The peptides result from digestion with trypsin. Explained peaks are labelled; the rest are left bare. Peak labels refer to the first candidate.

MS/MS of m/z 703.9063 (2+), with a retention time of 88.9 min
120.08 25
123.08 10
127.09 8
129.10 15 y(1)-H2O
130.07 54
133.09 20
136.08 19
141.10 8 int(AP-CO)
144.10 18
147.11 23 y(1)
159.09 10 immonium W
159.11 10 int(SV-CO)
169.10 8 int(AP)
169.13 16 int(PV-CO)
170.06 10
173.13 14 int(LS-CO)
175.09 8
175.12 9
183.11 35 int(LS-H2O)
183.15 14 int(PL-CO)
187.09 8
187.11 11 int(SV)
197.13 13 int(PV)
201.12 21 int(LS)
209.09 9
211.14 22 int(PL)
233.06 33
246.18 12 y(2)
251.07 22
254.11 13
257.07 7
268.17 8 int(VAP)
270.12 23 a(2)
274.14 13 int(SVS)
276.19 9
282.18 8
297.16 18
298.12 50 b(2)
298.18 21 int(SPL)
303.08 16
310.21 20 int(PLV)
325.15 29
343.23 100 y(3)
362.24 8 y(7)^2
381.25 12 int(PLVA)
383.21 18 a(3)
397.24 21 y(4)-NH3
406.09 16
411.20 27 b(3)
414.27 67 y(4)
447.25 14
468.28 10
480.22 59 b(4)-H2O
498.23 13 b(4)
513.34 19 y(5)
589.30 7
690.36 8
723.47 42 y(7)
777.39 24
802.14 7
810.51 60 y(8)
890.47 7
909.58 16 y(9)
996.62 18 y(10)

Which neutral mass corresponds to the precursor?
1405.798 Da, obtained as 2 × (m/z − 1.00728).

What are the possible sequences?
#1 [Gln->pyro-Glu]-QWLSVSPLVAPVK (very high)

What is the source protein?
Glycine--tRNA ligase (PTSG_06128, F2UC11, Salpingoeca rosetta), residues 540 to 552.